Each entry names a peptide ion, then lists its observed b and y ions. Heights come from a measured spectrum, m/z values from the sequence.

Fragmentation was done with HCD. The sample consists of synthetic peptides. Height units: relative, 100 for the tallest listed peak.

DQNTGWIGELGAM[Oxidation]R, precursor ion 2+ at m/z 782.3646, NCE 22
(175.119 5) <y1>
(244.093 24) <b2>
(322.154 6) <y2>
(358.136 12) <b3>
(393.191 6) <y3>
(450.213 34) <y4>
(459.183 24) <b4>
(516.205 9) <b5>
(563.297 20) <y5>
(603.800 1) <y11^2+>
(660.822 17) <y12^2+>
(692.340 9) <y6>
(702.284 24) <b6>
(724.851 3) <y13^2+>
(749.361 100) <y7>
(815.368 24) <b7>
(862.445 49) <y8>
(872.390 2) <b8>
(1001.432 4) <b9>
(1048.524 14) <y9>
(1105.546 27) <y10>
(1114.516 6) <b10>
(1171.538 1) <b11>
(1206.594 10) <y11>
(1320.636 8) <y12>
(1389.610 1) <b13>

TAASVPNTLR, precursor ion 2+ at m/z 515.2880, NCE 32
(173.092 38) <b2>
(175.119 4) <y1>
(244.129 10) <b3>
(300.677 8) <y5^2+>
(331.161 6) <b4>
(350.211 1) <y6^2+>
(503.294 2) <y4>
(600.346 100) <y5>
(699.415 11) <y6>
(786.447 28) <y7>
(857.484 42) <y8>
(928.521 2) <y9>

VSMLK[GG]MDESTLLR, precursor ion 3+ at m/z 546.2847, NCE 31
(175.119 23) <y1>
(187.108 45) <b2>
(251.671 2) <y4^2+>
(288.203 24) <y2>
(295.187 2) <y5^2+>
(318.148 9) <b3>
(337.189 2) <b5^2+>
(401.287 29) <y3>
(431.232 7) <b4>
(482.742 2) <y8^2+>
(502.335 42) <y4>
(589.367 81) <y5>
(603.811 79) <y9^2+>
(660.353 66) <y10^2+>
(673.370 11) <b5>
(718.409 50) <y6>
(725.873 26) <y11^2+>
(769.389 35) <y12^2+>
(804.411 3) <b6>
(833.436 83) <y7>
(919.438 5) <b7>
(964.477 100) <y8>
(1206.615 20) <y9>
(1319.699 5) <y10>

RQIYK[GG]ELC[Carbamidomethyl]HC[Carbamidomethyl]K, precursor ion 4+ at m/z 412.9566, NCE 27
(147.113 12) <y1>
(222.605 3) <y3^2+>
(285.167 88) <b2>
(302.620 6) <y4^2+>
(307.143 29) <y2>
(359.162 11) <y5^2+>
(398.251 100) <b3>
(402.230 4) <b5^2+>
(417.858 3) <y8^3+>
(423.683 20) <y6^2+>
(444.202 24) <y3>
(544.752 58) <y7^2+>
(561.314 38) <b4>
(604.233 33) <y4>
(626.284 43) <y8^2+>
(717.317 25) <y5>
(846.360 27) <y6>